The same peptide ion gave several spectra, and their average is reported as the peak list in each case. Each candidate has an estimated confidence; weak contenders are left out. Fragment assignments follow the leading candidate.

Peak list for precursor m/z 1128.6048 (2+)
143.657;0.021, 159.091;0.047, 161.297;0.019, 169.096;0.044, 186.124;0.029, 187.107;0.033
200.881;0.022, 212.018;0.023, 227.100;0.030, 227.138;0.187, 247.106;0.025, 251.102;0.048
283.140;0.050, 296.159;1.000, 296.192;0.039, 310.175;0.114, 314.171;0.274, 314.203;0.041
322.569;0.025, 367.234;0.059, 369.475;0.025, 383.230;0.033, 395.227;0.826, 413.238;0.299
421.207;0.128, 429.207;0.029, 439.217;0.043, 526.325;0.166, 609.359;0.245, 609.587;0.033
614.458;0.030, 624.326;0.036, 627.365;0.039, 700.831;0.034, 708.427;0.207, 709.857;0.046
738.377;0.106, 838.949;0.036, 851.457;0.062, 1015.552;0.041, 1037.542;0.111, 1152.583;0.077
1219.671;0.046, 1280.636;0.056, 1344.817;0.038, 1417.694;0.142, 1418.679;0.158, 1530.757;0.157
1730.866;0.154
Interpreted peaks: immonium W at 159.09; internal-VS-H2O at 169.10; internal-GK at 186.12; internal-VS at 187.11; b2 at 227.14; b3-H2O at 296.16; internal-VLT-H2O at 296.19; y2 at 310.18; b3 at 314.17; internal-VLT at 314.20; b4-H2O at 395.23; b4 at 413.24; y3-H2O at 421.21; internal-NGKE at 429.21; y3 at 439.22; b5 at 526.33; b6-H2O at 609.36; y5 at 624.33; b6 at 627.37; y11-NH3++ at 700.83; b7-H2O at 708.43; y6 at 738.38; y7 at 851.46; y17++ at 1015.55; y8 at 1037.54; y9 at 1152.58; b11 at 1219.67; y10 at 1280.64; y11 at 1417.69; y11 isotope at 1418.68; y12 at 1530.76; y14 at 1730.87
Sequence: V(fo)VSVLTVLHQDWLNGKEYK (0.99)
Modifications: formylation on V1
Molecular formula: C104H162N26O30
Intensity explained: 90%
Order not shown by the fragments: V1-V2, G15-K16, Y18-K19

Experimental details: Fragmentation by HCD.